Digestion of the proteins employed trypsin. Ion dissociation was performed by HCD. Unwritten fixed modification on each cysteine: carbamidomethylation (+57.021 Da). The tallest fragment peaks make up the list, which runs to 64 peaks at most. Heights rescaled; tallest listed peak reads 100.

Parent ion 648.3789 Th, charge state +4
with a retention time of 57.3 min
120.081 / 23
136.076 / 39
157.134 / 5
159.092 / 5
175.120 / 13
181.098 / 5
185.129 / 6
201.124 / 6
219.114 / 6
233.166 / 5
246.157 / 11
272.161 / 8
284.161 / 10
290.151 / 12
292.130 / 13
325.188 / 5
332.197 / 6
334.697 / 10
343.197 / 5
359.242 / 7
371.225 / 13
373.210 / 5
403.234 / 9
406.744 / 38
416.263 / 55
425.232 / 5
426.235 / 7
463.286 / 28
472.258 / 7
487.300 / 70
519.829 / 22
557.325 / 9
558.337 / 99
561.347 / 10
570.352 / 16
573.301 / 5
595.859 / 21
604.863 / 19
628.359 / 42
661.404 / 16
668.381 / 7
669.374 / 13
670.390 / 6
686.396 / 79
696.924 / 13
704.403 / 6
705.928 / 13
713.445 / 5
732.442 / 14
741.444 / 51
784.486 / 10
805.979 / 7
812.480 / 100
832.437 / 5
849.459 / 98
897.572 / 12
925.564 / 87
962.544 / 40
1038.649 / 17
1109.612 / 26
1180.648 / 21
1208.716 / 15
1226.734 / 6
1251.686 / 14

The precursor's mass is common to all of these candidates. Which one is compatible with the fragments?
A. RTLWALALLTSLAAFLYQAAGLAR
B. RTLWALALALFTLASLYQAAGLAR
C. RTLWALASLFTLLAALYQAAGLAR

Candidate A.

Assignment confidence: firm, 99%
Ions assigned: 812.480 (b(7)), 558.337 (y(6)), 849.459 (y(8)), 925.564 (b(8)), 686.396 (y(7)), 487.300 (y(5)), 416.263 (y(4)), 741.444 (b(6)), 628.359 (b(5)), 962.544 (y(9)), 136.076 (immonium Y), 406.744 (b(7)(2+)), 463.286 (b(8)(2+)), 1109.612 (y(10)), 120.081 (immonium F), 519.829 (b(9)(2+)), 1180.648 (y(11)), 604.863 (b(11)-18(2+)), 1038.649 (b(9)), 661.404 (b(12)-18(2+)), 570.352 (b(10)(2+)), 1208.716 (b(11)-18), 1251.686 (y(12)), 732.442 (b(14)-18(2+)), 371.225 (b(6)(2+)), 175.120 (y(1)), 292.130 (int(YQ)), 705.928 (b(13)(2+)), 669.374 (y(7)-17), 696.924 (b(13)-18(2+)), 290.151 (int(AAF)), 897.572 (a(8)), 246.157 (y(2)), 784.486 (a(7)), 561.347 (b(10)-18(2+)), 403.234 (int(LAAF)), 557.325 (b(4)), 272.161 (int(SLA)), 359.242 (y(3)), 805.979 (b(15)-18(2+)), 472.258 (int(TLWA)), 185.129 (int(AL)), 332.197 (int(AFL)), 219.114 (int(AF)), 201.124 (int(SL)), 1226.734 (b(11)), 343.197 (int(SLAA)), 425.232 (y(8)(2+)), 713.445 (a(6)), 373.210 (int(TSLA)), 159.092 (immonium W), 157.134 (int(AL-28)), 832.437 (y(8)-17)